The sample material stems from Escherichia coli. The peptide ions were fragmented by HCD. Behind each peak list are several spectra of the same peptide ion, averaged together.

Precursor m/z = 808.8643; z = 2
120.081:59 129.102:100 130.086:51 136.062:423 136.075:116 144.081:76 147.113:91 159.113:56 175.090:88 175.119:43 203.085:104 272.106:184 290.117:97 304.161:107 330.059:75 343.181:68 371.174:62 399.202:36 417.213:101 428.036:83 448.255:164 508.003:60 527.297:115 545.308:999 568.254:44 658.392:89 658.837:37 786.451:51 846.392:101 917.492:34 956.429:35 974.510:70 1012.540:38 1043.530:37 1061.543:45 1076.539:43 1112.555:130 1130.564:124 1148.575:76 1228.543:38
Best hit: MASVS[Phospho]SGMQLPPGFK [0.80] / MAS[Phospho]VSSGMQLPPGFK [0.10] / MASVSS[Phospho]GMQLPPGFK [0.05]
Protein match: Nucleoid-associated protein YbaB (ybaB, P0A8B5)
Peak annotations under the best match:
y1 147.113
y4 448.255
y5 545.308
y6 658.392
y7 786.451
y8 917.492
y9 974.510
y10 1061.543
y11 1228.543
b2 203.085
b3 290.117
y1-H2O 129.102
y1-NH3 130.086
y10-H2O 1043.530
y11-H3PO4 1130.564
y13-H3PO4++ 658.837
b3-H2O 272.106
b4-H2O 371.174
a2 175.090
PPGF internal 399.202
F immonium 120.081